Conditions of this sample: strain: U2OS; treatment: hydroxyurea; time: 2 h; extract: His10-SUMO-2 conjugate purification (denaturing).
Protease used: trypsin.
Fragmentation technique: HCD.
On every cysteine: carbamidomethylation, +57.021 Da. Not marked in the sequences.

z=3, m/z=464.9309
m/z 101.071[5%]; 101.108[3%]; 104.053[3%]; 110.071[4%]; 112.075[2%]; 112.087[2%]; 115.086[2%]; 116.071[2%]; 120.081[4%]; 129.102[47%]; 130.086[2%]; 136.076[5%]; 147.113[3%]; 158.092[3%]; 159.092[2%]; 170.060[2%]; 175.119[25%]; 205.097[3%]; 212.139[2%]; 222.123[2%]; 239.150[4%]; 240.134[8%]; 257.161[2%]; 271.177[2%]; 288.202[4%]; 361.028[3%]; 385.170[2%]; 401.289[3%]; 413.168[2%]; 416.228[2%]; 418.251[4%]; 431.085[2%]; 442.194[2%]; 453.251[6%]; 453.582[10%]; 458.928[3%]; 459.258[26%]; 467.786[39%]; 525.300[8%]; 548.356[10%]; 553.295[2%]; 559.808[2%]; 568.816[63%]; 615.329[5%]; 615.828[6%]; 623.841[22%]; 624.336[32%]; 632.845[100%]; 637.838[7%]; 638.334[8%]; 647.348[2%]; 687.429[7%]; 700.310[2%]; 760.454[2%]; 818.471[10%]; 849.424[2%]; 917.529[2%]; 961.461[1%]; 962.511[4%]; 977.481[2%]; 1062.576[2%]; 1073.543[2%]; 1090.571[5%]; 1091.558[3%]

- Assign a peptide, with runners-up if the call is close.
  KQSDVMRFLLR
ID confidence: high, 99%

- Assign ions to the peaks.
  imm. Q (101.071), a1 (101.108), imm. M (104.053), imm. R-NH3 (112.087), b2-H2O++ (120.081), y1-NH3 (158.092), y1 (175.119), b2-H2O (239.150), b2-NH3 (240.134), b2 (257.161), y2-NH3 (271.177), y2 (288.202), y3 (401.289), y6++ (418.251), b4-NH3 (442.194), prec-H2O+++ (458.928), prec-NH3+++ (459.258), y7++ (467.786), y8++ (525.300), y4 (548.356), b9++ (553.295), y9-H2O++ (559.808), y9++ (568.816), y10-H2O++ (623.841), y10-NH3++ (624.336), y10++ (632.845), y5-NH3 (687.429), y6-NH3 (818.471)

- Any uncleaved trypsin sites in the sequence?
  2 (after K1 and R7).

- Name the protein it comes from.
  Large ribosomal subunit protein eL15 (RPL15, P61313), residues 14 to 24.

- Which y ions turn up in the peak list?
  y1, y2, y3, y4, y6, y7, y8, y9 and y10.